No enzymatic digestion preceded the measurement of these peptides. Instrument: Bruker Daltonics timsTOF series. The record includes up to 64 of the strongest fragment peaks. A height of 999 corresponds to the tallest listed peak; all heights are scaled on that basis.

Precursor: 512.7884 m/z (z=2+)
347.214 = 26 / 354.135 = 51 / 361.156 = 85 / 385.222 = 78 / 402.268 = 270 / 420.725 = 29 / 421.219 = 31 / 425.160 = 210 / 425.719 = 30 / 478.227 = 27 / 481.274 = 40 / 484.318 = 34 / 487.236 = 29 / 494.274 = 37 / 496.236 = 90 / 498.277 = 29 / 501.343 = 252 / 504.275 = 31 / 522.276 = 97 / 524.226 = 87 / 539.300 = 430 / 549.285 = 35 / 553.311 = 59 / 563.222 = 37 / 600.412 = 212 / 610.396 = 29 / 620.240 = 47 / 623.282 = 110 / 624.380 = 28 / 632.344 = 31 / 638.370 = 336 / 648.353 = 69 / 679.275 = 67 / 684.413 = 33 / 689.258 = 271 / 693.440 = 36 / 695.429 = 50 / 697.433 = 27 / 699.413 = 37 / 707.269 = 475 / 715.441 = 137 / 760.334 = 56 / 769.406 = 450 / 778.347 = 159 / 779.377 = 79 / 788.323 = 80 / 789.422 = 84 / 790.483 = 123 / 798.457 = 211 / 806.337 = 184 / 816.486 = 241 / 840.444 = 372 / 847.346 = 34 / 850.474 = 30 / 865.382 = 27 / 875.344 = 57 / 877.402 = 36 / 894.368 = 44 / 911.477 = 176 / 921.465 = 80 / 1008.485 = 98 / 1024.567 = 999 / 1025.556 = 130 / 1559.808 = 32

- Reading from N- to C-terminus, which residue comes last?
  R = arginine.

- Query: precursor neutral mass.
  1023.562 Da, the result of (m/z minus 1.00728) times 2.

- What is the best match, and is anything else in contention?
  (-17.03)-QPTDVVKVR
Confidence: 0.99
Alternative assignments: nothing close

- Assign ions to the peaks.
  {"y3": 402.268, "b4": 425.160, "b8++": 425.719, "y4-NH3": 484.318, "a5": 496.236, "y4": 501.343, "precursor-NH3++": 504.275, "b5": 524.226, "y5": 600.412, "b6": 623.282, "y6-H2O": 697.433, "y6": 715.441, "y7-H2O": 798.457, "y7": 816.486, "b8": 850.474, "precursor": 1024.567, "precursor isotope": 1025.556}

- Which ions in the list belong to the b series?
  b4, b5, b6 and b8.

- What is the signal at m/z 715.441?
  That's y6 at m/z 715.441, in other words the last 6 residues (DVVKVR), charge 1+.